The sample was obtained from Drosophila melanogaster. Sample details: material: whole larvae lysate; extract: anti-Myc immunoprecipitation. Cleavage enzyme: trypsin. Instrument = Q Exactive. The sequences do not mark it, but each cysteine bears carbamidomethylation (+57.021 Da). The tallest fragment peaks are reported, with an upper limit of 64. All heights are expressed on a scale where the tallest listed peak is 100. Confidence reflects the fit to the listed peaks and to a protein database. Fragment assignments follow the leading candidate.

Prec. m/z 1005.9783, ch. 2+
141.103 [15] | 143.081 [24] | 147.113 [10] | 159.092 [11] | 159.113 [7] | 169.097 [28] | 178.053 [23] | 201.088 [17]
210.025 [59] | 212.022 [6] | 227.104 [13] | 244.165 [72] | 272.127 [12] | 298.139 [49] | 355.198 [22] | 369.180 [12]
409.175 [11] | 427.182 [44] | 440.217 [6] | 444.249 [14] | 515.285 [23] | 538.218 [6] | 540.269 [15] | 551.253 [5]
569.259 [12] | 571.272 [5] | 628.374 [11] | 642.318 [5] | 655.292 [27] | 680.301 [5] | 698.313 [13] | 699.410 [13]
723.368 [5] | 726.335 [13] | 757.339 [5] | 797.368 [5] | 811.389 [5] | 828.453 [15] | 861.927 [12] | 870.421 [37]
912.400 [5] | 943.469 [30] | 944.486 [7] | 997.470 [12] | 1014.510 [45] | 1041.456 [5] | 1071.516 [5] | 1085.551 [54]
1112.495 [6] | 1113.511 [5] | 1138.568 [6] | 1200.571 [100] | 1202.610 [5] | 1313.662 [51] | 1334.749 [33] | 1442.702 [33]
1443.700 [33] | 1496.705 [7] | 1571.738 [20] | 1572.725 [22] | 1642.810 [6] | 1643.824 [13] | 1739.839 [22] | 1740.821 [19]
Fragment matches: y1 +K at 147.113, y2 +P at 244.165, y4 +AE at 444.249, y5 +A at 515.285, y6 +L at 628.374, y7 +A at 699.410, y8 +E at 828.453, y9 +D at 943.469, y10 +A at 1014.510, y11 +A at 1085.551, y12 +D at 1200.571, y13 +L at 1313.662, y14 +E at 1442.702, y15 +E at 1571.738, y16 +A at 1642.810, y17 +P at 1739.839, y17²⁺ at 870.421, b2 +AA at 143.081, b3 +E at 272.127, b4 +P at 369.180, b5 +A at 440.217, b6 +E at 569.259, b7 +E at 698.313, b8 +L at 811.389, b15 at 1496.705, y3-H2O at 355.198, b6-H2O at 551.253, b7-H2O at 680.301, precursor-NH3²⁺ at 997.470, internal PA-CO at 141.103, internal PA at 169.097, internal AE at 201.088, internal EP at 227.104, internal AEP at 298.139, internal EPAE at 427.182, internal PAEEL at 540.269, internal PAEELD at 655.292, y14 13C at 1443.700
Matches:
#1 AAEPAEELDAADEALAAEPK - very high
Calculated monoisotopic mass: 2009.9429 Da | Mass error: -0.4 ppm | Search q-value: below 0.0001 | Species: Drosophila melanogaster | Observed mass: 2009.942 Da